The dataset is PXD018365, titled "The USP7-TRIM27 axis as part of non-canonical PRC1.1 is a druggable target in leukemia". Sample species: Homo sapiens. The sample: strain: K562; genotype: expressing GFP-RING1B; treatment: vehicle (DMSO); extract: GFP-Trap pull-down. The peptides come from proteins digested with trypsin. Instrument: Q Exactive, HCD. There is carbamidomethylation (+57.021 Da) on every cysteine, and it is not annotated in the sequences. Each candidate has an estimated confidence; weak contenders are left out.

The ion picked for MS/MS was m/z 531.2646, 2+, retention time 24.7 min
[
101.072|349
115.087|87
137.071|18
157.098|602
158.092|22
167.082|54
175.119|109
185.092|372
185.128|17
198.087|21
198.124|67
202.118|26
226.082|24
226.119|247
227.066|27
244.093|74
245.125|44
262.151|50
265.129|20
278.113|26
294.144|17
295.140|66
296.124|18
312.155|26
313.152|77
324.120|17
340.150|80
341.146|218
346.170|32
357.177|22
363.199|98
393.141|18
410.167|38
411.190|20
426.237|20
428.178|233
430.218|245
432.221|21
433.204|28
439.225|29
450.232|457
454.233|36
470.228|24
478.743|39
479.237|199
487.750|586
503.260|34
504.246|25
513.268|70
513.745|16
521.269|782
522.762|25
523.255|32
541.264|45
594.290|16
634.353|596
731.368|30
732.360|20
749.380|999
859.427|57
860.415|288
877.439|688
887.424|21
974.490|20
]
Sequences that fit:
- SPQDLASTSR (0.99)
PTMs: none | Error: -0.2 ppm | Precursor neutral mass: 1060.515 Da | Order taken from the database: none
Ions assigned: y1 175.119, y2 262.151, y3 363.199, y4 450.232, y5 521.269, y6 634.353, y7 749.380, y8 877.439, y8^2 439.225, y9 974.490, y9^2 487.750, b2 185.092, b3 313.152, b4 428.178, b5 541.264, y1-NH3 158.092, y2-NH3 245.125, y3-NH3 346.170, y4-H2O 432.221, y4-NH3 433.204, y5-H2O 503.260, y5-NH3 504.246, y7-H2O 731.368, y7-NH3 732.360, y8-H2O 859.427, y8-NH3 860.415, y8-H2O^2 430.218, y9-H2O^2 478.743, y9-NH3^2 479.237, b2-H2O 167.082, b3-H2O 295.140, b3-NH3 296.124, b4-H2O 410.167, b5-H2O 523.255, b6-H2O 594.290, a2 157.098, a5 513.268, int(LA) 185.128, int(PQ-CO) 198.124, int(PQ) 226.119, int(QD) 244.093, int(PQD) 341.146, int(QDL) 357.177, int(PQDL) 454.233, imm Q 101.072